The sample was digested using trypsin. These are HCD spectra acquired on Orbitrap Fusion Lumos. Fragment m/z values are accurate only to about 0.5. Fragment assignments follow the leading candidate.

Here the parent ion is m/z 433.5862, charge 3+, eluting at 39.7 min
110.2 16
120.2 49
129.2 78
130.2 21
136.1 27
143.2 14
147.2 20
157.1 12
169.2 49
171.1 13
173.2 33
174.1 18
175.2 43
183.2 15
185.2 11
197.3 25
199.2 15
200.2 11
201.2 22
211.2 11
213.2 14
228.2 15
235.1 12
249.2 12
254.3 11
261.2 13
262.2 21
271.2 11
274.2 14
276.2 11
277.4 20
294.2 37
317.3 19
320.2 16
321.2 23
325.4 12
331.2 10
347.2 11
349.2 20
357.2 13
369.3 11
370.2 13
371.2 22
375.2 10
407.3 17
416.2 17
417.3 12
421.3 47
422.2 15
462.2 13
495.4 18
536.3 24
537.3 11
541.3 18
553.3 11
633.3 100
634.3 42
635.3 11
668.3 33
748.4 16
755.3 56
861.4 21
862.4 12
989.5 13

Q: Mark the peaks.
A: 633.3 (y5) | 120.2 (imm. F) | 421.3 (y3) | 175.2 (y1) | 634.3 (y5 isotope) | 536.3 (y4) | 861.4 (y7) | 317.3 (y5++) | 495.4 (y8++) | 748.4 (y6) | 183.2 (a2) | 422.2 (y3 isotope) | 274.2 (y2) | 989.5 (y8) | 862.4 (y7 isotope) | 157.1 (y1-H2O) | 276.2 (b5++) | 537.3 (y4 isotope) | 211.2 (b2)

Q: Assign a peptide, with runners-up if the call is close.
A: LPVKLDPDFVR (confidence 0.99)

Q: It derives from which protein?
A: Uncharacterized protein GfcC (gfcC, P75883), residues 116 to 126.